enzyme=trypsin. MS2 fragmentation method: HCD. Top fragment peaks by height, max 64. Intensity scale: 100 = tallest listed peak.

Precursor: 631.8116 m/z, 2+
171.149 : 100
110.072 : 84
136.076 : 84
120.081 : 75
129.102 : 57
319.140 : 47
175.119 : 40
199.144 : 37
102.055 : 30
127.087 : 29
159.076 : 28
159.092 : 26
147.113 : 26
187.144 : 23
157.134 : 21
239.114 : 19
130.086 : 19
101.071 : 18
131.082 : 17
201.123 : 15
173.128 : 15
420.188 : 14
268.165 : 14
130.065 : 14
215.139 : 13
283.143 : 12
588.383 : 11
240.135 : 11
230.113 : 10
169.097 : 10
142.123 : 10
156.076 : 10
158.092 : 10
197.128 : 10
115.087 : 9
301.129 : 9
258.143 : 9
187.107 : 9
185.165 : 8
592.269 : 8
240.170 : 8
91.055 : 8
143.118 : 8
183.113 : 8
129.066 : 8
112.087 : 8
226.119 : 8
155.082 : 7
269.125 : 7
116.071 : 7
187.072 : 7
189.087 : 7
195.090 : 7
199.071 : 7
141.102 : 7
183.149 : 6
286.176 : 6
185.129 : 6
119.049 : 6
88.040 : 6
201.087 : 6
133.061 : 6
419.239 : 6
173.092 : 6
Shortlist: {"VVSAAGWTATHY": 0.55}
Identified fragments: 319.140 -> y2, 420.188 -> y3, 592.269 -> y5, 199.144 -> b2, 286.176 -> b3, 301.129 -> y2-H2O, 268.165 -> b3-H2O, 171.149 -> a2, 230.113 -> int SAA, 240.135 -> int VSA-H2O, 258.143 -> int VSA, 110.072 -> immonium H, 136.076 -> immonium Y, 159.092 -> immonium W